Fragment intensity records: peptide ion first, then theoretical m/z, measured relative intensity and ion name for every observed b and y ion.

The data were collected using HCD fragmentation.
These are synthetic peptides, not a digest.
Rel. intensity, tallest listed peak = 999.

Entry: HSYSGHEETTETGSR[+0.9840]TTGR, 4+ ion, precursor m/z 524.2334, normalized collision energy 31
175.119 30 y1+
217.622 40 y4++
225.098 110 b2+
232.140 100 y2+
296.164 20 y5++
333.188 290 y3+
335.141 60 b6++
339.680 20 y6++
399.662 90 b7++
434.236 999 y4+
453.853 20 b12+++
464.183 160 b8++
514.707 190 b9++
532.215 50 b5+
565.231 190 b10++
591.321 60 y5+
629.752 300 b11++
669.274 50 b6+
680.276 120 b12++
708.787 130 b13++
735.374 40 y7+
752.303 80 b14++
798.317 40 b7+
927.359 40 b8+
1028.407 20 b9+

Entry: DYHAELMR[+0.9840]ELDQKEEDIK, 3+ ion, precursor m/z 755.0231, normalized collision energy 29
147.113 340 y1+
260.197 999 y2+
416.156 480 b3+
445.235 60 y7++
487.194 140 b4+
502.748 50 y8++
504.266 50 y4+
559.290 50 y9++
616.236 160 b5+
623.812 150 y10++
630.290 130 b10++
633.309 120 y5+
702.354 150 y11++
729.320 300 b6+
761.404 40 y6+
860.361 210 b7+
889.463 160 y7+
924.456 260 y15++
1002.436 220 b16++
1004.490 200 y8+
1117.573 40 y9+
1246.616 150 y10+

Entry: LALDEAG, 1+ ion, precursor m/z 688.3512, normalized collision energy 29
147.076 30 y2+
185.128 250 b2+
276.119 80 y3+
298.213 190 b3+
391.146 250 y4+
413.239 529 b4+
504.230 400 y5+
542.282 819 b5+
575.267 30 y6+
613.319 999 b6+

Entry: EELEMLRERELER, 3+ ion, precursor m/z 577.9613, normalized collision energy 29
175.119 820 y1+
259.092 373 b2+
304.162 45 y2+
351.698 403 y5++
416.220 104 y6++
417.246 134 y3+
546.288 164 y4+
550.812 30 y8++
593.798 149 b9++
616.332 224 y9++
658.319 149 b10++
680.854 224 y10++
737.396 447 y11++
779.383 999 b12++
1030.487 119 b8+

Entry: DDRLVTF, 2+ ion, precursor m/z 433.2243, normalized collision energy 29
166.086 999 y1+
231.061 10 b2+
267.134 579 y2+
350.685 80 b6++
387.162 220 b3+
500.246 430 b4+
599.315 979 b5+
635.388 10 y5+
700.362 470 b6+

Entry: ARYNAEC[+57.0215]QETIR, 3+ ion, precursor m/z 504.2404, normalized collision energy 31
175.119 320 y1+
228.146 90 b2+
253.130 40 b4++
288.203 140 y2+
288.648 110 b5++
353.169 100 b6++
389.251 549 y3+
391.209 40 b3+
403.695 120 y6++
433.185 40 b7++
503.735 120 y8++
505.252 529 b4+
518.293 879 y4+
561.735 10 b9++
576.289 969 b5+
646.352 769 y5+
705.331 999 b6+
806.383 769 y6+
865.362 130 b7+
935.425 70 y7+
993.421 30 b8+

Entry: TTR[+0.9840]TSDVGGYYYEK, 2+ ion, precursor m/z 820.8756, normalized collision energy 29
147.113 80 y1+
203.103 330 b2+
276.155 110 y2+
360.188 120 b3+
439.219 240 y3+
461.235 60 b4+
602.282 220 y4+
641.285 20 y11++
663.294 20 b6+
683.302 10 b12++
719.828 50 y12++
762.363 10 b7+
765.345 70 y5+
822.367 190 y6+
879.388 999 y7+
978.457 440 y8+
1093.484 330 y9+
1180.516 689 y10+
1281.563 929 y11+
1438.649 20 y12+

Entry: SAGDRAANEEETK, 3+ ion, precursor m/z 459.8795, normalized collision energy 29
147.113 60 y1+
159.076 140 b2+
248.160 120 y2+
377.203 20 y3+
506.246 30 y4+
524.257 50 y9++
581.770 40 y10++
610.281 999 y11++
635.288 30 y5+
645.800 230 y12++
743.343 20 b8+
749.331 20 y6+